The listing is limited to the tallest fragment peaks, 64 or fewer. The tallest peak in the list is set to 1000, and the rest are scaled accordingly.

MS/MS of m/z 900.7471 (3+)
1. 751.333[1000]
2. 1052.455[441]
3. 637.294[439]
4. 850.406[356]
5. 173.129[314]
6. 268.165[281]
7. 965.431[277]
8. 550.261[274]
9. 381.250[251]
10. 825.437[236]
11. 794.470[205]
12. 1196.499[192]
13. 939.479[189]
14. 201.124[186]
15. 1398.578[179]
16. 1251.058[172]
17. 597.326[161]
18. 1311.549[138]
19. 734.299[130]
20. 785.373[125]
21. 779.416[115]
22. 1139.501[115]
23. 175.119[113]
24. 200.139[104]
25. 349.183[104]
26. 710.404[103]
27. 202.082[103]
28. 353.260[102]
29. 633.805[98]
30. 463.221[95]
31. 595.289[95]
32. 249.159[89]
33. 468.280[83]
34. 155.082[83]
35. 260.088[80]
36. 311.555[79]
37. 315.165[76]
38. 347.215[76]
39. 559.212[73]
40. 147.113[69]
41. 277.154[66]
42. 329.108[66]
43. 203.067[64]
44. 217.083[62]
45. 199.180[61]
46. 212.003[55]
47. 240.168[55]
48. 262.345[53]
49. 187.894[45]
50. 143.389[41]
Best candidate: TVPGIISELDGGYSDGSSDVNSSNSSR (0.99)
Mods: none | Elemental formula: C109H174N32O48 | Precursor error: +1.3 ppm | Matched intensity: 71% | Bond coverage: 15 of 26 | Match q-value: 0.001 | Precursor neutral mass: 2699.219 Da
Fragment annotation: 155.082 [internal PG], 173.129 [a2], 175.119 [y1], 201.124 [b2], 202.082 [internal NS], 203.067 [internal SD], 217.083 [internal SE], 260.088 [internal SDG], 268.165 [internal PGI], 349.183 [y3], 381.250 [internal PGII], 463.221 [y4], 468.280 [b5], 550.261 [y5], 597.326 [internal PGIISE], 637.294 [y6], 734.299 [y7-NH3], 751.333 [y7], 779.416 [b8-H2O], 850.406 [y8], 965.431 [y9], 1052.455 [y10], 1139.501 [y11], 1196.499 [y12], 1311.549 [y13], 1398.578 [y14]

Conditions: The analysed material came from Arabidopsis thaliana. The peptides come from proteins digested with trypsin.